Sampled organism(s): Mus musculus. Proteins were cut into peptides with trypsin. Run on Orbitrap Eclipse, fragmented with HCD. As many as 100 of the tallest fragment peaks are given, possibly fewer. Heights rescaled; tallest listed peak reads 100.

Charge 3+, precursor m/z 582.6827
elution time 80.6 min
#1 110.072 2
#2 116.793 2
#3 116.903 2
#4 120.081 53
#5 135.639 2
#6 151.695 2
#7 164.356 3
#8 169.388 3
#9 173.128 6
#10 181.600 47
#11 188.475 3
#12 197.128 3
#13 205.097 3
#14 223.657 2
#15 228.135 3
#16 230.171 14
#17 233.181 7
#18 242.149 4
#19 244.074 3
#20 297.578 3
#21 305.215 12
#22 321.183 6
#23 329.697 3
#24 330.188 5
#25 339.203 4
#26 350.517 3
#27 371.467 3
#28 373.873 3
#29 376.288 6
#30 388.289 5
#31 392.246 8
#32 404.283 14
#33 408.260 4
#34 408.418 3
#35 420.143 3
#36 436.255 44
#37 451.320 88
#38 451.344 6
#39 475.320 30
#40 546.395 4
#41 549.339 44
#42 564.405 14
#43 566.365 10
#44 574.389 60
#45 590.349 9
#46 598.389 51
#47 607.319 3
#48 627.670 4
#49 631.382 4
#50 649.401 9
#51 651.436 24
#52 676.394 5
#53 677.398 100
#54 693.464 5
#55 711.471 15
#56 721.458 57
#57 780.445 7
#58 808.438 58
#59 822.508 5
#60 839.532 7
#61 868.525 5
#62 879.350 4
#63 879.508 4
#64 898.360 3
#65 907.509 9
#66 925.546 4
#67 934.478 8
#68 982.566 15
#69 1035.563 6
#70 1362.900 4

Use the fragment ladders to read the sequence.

Neutral mass 1745.026 Da (precursor m/z 582.6827, 3+).

Here is the y series, read from the C-terminus and starting from water plus a proton (19.018):
y1 451.320: +432.302 = K(+304.21)
y2 598.389: +147.069 = F
y3 711.471: +113.082 = L/I
y4 839.532: +128.061 = Q
Last y ion to MH+: 906.50 = a gap, not read here

For the b series, read from the N-terminus and start from a proton (1.007):
b1 436.255: +435.248 = M with the terminal +304.21
b2 549.339: +113.084 = L/I
b3 677.398: +128.059 = Q
b4 808.438: +131.040 = M
b5 907.509: +99.071 = V
b6 1035.563: +128.054 = Q
Step from the last b ion to MH+ less water: 692.46 = a gap, not read here

It matches (+304.21)-MLQMVQLFK(+304.21), which is 1745.023 Da by calculation. Note that the steps do not separate L from I.

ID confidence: 0.99
Identified fragments: 120.081: F immonium | 228.135: internal-VQ | 242.149: internal-LQ | 305.215: cleaved tag | 408.260: a1 | 436.255: b1 | 451.320: y1 | 549.339: b2 | 598.389: y2 | 649.401: a3 | 677.398: b3 | 693.464: y3-H2O | 711.471: y3 | 780.445: a4 | 808.438: b4 | 822.508: y4-NH3 | 839.532: y4 | 879.508: a5 | 907.509: b5 | 1035.563: b6
Likely co-fragmented peptide: (+304.21)-VAVFFGGLSIK(+304.21), 3+, precursor 582.70. Ions: 475.320: b2 | 564.405: y2 | 574.389: b3 | 651.436: y3 | 721.458: b4 | 868.525: b5 | 925.546: b6 | 982.566: b7